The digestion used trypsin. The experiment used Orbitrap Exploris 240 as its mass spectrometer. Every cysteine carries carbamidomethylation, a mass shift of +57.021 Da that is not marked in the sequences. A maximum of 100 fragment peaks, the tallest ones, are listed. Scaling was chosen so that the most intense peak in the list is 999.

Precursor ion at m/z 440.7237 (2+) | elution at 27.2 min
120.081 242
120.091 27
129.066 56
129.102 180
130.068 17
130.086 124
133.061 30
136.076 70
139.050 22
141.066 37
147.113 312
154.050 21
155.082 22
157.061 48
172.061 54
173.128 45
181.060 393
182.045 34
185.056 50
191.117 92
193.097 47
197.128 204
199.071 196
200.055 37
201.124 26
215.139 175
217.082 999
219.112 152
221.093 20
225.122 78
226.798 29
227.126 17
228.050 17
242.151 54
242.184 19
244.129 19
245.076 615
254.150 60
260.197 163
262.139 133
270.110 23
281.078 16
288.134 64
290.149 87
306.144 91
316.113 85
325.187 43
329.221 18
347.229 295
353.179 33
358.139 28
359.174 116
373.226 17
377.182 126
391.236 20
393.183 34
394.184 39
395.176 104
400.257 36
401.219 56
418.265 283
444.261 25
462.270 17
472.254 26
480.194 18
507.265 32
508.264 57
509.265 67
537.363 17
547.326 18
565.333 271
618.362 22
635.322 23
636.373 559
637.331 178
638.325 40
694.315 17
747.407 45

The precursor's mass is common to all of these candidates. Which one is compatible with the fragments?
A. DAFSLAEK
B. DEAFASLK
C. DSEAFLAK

Answer: B

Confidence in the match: 99%
Fragment annotation:
- y1, 147.113
- y2, 260.197
- y3, 347.229
- y4, 418.265
- y5, 565.333
- y6, 636.373
- b2, 245.076
- b3, 316.113
- y1-H2O, 129.102
- y1-NH3, 130.086
- y2-H2O, 242.184
- y3-H2O, 329.221
- y4-H2O, 400.257
- y4-NH3²⁺, 201.124
- y5-H2O, 547.326
- y6-H2O, 618.362
- y7-H2O, 747.407
- a2, 217.082
- internal AF-CO, 191.117
- internal AF, 219.112
- internal FAS-H2O, 288.134
- internal AFA, 290.149
- internal FAS, 306.144
- internal AFAS, 377.182
- imm. F, 120.081